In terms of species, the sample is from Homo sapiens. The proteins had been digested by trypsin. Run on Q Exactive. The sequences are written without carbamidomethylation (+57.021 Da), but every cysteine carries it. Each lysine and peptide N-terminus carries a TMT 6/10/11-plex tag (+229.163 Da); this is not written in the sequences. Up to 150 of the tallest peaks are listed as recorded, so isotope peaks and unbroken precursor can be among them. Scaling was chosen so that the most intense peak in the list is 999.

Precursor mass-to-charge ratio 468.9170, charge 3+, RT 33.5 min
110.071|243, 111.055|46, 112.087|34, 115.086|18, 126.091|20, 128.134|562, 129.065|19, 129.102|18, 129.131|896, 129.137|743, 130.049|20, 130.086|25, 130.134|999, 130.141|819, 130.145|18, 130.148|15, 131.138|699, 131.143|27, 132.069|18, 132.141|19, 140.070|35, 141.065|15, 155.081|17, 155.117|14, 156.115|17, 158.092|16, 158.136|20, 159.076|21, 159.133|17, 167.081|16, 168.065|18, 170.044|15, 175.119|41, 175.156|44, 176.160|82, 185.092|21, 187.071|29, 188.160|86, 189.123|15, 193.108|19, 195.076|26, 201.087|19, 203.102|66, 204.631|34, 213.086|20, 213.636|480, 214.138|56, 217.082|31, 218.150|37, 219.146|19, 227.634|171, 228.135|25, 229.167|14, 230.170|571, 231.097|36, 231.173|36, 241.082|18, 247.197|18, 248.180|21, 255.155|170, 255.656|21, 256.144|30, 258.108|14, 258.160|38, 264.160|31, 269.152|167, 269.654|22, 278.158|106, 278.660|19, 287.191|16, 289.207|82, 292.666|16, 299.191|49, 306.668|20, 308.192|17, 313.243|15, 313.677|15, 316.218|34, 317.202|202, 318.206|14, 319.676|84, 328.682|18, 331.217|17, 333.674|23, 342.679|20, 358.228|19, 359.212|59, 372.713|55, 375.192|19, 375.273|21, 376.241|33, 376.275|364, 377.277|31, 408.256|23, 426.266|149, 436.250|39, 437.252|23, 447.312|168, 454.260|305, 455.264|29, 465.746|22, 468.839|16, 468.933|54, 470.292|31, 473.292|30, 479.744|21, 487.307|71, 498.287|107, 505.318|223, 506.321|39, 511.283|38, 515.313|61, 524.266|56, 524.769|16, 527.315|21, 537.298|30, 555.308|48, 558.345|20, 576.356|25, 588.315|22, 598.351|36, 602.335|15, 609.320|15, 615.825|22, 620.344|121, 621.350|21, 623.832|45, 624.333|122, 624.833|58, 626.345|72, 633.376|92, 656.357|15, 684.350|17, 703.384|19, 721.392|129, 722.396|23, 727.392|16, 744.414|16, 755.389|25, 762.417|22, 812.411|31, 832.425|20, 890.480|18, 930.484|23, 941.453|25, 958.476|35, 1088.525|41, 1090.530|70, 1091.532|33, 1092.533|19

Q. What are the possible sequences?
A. SHTETDEK
Reliability: 0.99
Close rivals: none found

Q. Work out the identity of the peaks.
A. H immonium 110.071, reporter ion 128.134, reporter ion 129.131, reporter ion 129.137, reporter ion 130.134, reporter ion 130.141, reporter ion 130.145, reporter ion 130.148, reporter ion 131.138, reporter ion 131.143, reporter ion M+1 132.141, b2++ 227.634, b2++ M+1 228.135, cleaved tag 230.170, cleaved tag M+1 231.173, b3-H2O++ 269.152, b3-H2O++ M+1 269.654, b3++ 278.158, b3++ M+1 278.660, a1 289.207, b1 317.202, b1 M+1 318.206, b4-H2O++ 333.674, b4++ 342.679, y1 376.275, y1 M+1 377.277, a2 426.266, b2-H2O 436.250, b2-H2O M+1 437.252, b2 454.260, b2 M+1 455.264, y2-H2O 487.307, y2 505.318, y2 M+1 506.321, a3 527.315, b3-H2O 537.298, b3 555.308, y3-H2O 602.335, y3 620.344, y3 M+1 621.350, a4 656.357, b4 684.350, y4-H2O 703.384, y4 721.392, y4 M+1 722.396, y5-H2O 832.425
Likely co-fragmented peptide: ERQEGEAK (3+), giving y2 447.312, b2 515.313, y3 576.356, y4 633.376, y5 762.417, y6 890.480, b6 958.476